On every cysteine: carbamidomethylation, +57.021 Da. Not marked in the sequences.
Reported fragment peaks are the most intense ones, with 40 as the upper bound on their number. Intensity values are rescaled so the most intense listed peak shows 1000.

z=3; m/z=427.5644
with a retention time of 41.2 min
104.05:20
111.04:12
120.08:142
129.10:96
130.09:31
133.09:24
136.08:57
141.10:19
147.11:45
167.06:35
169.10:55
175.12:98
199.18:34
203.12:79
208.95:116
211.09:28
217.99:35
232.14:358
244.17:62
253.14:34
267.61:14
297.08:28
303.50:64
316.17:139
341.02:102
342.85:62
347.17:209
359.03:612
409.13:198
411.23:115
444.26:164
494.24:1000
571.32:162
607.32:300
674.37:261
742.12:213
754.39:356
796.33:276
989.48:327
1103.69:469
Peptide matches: {"MVKPAFIFDGR": "99%"}
Calculated monoisotopic mass: 1279.6747 Da
Mass error: -2.6 ppm
Share of listed intensity explained: 50%
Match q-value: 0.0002
Precursor neutral mass: 1279.671 Da
Order not fixed by the main ion series: M1-A5
Ion assignments:
104.05:20 (imm M)
111.04:12 (n/a)
120.08:142 (imm F)
129.10:96 (n/a)
130.09:31 (n/a)
133.09:24 (n/a)
136.08:57 (n/a)
141.10:19 (internal PA-CO)
147.11:45 (n/a)
167.06:35 (n/a)
169.10:55 (internal PA)
175.12:98 (y1)
199.18:34 (n/a)
203.12:79 (a2)
208.95:116 (n/a)
211.09:28 (n/a)
217.99:35 (n/a)
232.14:358 (y2)
244.17:62 (n/a)
253.14:34 (n/a)
267.61:14 (n/a)
297.08:28 (n/a)
303.50:64 (n/a)
316.17:139 (internal PAF)
341.02:102 (n/a)
342.85:62 (n/a)
347.17:209 (y3)
359.03:612 (n/a)
409.13:198 (n/a)
411.23:115 (n/a)
444.26:164 (internal KPAF)
494.24:1000 (y4)
571.32:162 (n/a)
607.32:300 (y5)
674.37:261 (b6)
742.12:213 (n/a)
754.39:356 (y6)
796.33:276 (n/a)
989.48:327 (n/a)
1103.69:469 (n/a)

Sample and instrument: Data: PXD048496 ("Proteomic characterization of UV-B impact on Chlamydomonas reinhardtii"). Species: Chlamydomonas reinhardtii. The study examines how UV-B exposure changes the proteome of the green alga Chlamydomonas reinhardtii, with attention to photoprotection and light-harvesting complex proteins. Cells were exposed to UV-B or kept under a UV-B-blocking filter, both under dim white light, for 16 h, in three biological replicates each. Experimental condition: material: cells, membrane-enriched pellet; treatment: control (UV-B blocked); time: 16 h; medium: High Salt Medium. The digestion used trypsin. These spectra were measured on Q Exactive HF.